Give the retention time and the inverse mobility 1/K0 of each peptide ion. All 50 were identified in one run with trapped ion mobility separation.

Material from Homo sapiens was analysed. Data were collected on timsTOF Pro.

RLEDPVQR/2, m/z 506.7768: 21.1 min, 1/K0 0.845
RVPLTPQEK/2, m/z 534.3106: 19.8 min, 1/K0 0.859
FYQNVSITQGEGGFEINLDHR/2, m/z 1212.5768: 69.0 min, 1/K0 1.324
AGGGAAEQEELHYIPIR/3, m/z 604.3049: 51.5 min, 1/K0 0.920
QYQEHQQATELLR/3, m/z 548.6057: 31.9 min, 1/K0 0.807
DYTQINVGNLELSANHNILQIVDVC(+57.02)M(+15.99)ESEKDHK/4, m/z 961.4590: 86.5 min, 1/K0 1.122
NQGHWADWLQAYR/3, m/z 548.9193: 63.8 min, 1/K0 0.815
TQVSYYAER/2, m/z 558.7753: 27.5 min, 1/K0 0.905
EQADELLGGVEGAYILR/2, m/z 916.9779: 82.3 min, 1/K0 1.147
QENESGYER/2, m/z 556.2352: 6.0 min, 1/K0 0.866
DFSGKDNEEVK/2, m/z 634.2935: 19.4 min, 1/K0 0.937
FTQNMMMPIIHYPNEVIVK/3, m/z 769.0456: 78.4 min, 1/K0 0.972
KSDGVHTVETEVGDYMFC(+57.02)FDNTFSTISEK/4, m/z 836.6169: 91.8 min, 1/K0 0.904
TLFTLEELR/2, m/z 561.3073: 70.4 min, 1/K0 0.922
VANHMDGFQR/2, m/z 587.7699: 21.9 min, 1/K0 0.910
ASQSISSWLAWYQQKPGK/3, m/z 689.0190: 72.0 min, 1/K0 0.910
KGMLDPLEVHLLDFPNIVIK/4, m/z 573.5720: 98.5 min, 1/K0 0.853
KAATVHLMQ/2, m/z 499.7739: 21.8 min, 1/K0 0.845
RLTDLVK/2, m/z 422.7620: 29.2 min, 1/K0 0.827
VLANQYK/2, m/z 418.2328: 17.0 min, 1/K0 0.783
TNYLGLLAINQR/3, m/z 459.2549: 73.2 min, 1/K0 0.797
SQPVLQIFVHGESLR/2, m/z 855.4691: 66.7 min, 1/K0 1.147
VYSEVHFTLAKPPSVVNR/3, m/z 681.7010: 53.6 min, 1/K0 0.930
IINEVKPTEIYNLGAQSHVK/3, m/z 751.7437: 52.4 min, 1/K0 1.034
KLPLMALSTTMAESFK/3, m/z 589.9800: 79.9 min, 1/K0 0.935
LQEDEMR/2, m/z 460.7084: 19.8 min, 1/K0 0.815
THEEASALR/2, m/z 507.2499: 3.9 min, 1/K0 0.847
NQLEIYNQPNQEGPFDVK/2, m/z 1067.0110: 62.8 min, 1/K0 1.207
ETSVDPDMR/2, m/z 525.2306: 26.1 min, 1/K0 0.857
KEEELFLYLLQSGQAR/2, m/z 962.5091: 81.0 min, 1/K0 1.172
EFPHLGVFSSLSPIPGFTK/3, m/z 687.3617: 93.3 min, 1/K0 0.876
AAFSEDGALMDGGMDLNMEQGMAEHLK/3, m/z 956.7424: 79.2 min, 1/K0 1.036
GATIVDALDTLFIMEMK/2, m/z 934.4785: 112.0 min, 1/K0 1.139
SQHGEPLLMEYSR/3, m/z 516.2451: 42.6 min, 1/K0 0.803
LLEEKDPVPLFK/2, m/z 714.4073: 59.3 min, 1/K0 1.011
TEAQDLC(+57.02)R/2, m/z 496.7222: 18.5 min, 1/K0 0.838
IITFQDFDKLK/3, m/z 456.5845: 65.2 min, 1/K0 0.773
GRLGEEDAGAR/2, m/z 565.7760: 13.0 min, 1/K0 0.871
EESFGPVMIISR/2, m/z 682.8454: 69.9 min, 1/K0 0.990
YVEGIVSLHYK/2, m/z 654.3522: 47.9 min, 1/K0 1.022
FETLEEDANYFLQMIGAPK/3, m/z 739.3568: 73.9 min, 1/K0 0.987
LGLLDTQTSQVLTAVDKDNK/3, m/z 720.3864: 69.4 min, 1/K0 1.005
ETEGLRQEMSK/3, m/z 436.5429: 20.8 min, 1/K0 0.777
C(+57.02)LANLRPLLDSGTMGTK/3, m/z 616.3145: 61.2 min, 1/K0 0.847
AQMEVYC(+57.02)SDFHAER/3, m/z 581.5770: 40.1 min, 1/K0 0.857
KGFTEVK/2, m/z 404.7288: 4.5 min, 1/K0 0.775
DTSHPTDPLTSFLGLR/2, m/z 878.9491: 85.8 min, 1/K0 1.115
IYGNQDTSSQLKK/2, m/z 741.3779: 21.3 min, 1/K0 1.022
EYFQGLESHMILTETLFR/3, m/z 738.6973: 90.6 min, 1/K0 0.912
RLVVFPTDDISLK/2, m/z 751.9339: 66.4 min, 1/K0 1.040